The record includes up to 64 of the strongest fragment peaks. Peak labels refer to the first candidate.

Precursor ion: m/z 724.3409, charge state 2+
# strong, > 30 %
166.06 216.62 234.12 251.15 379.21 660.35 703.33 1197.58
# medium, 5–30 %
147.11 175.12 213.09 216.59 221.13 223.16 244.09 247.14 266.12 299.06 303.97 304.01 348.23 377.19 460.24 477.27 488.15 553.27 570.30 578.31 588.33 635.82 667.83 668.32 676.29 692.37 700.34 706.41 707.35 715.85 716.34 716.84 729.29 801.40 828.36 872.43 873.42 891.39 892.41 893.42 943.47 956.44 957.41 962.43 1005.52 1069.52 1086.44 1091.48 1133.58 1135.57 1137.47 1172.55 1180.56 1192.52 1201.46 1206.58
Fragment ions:
mz,ion
147.11,y_1
703.33,y_7
891.39,y_9
962.43,y_10
1192.52,y_12
Peptide: AALTEAGMPESAGDK 90%
Formula: C59H98N16O24S
Theoretical neutral mass: 1446.6661 Da
Precursor mass error: +0.8 ppm
Bond coverage: 5 of 14
Source protein: (E3-independent) E2 ubiquitin-conjugating enzyme (UBE2O, F1N3I3)
Protein positions: 1273-1287
Species: Bos taurus
Observed mass: 1446.667 Da
Likely interfering peptide: IHQIEYAM(ox)EAVK (2+, m/z 724.37): b_2 251.15, b_3 379.21, y_8 956.44, y_9 1069.52, y_10 1197.58

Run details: Organism(s): Bos taurus. Sample conditions: material: hypothalamic arcuate nucleus. The enzyme used for digestion was trypsin. Instrument = Q Exactive HF; fragmentation = HCD.